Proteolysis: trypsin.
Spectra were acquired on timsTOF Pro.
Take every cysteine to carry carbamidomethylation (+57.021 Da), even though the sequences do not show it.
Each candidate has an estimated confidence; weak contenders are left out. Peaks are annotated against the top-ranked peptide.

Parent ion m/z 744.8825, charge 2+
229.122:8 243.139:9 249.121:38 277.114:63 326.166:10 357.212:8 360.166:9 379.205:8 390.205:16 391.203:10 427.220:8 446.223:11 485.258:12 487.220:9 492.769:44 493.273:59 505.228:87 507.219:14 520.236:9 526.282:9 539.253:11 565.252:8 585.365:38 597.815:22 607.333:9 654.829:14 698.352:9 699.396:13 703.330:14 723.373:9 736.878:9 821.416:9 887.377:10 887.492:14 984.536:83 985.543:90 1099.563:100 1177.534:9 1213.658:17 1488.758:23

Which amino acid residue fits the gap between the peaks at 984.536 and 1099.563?
The observed gap, 115.027, agrees with the residue mass of aspartate (D), 115.027.

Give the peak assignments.
249.121 -> a2 | 277.114 -> b2 | 390.205 -> b3 | 427.220 -> int IDPT | 487.220 -> b4-18 | 492.769 -> y9^2 | 505.228 -> b4 | 585.365 -> y5 | 597.815 -> y11-18^2 | 699.396 -> y6 | 703.330 -> b6 | 887.377 -> b8-17 | 887.492 -> y8 | 984.536 -> y9 | 985.543 -> y9 iso1 | 1099.563 -> y10 | 1488.758 -> parent

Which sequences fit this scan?
FEIDPTSNPDIIK
ID confidence: 0.99

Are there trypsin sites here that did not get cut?
None present.

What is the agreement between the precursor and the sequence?
Expected m/z 744.8827; deviation -0.2 ppm.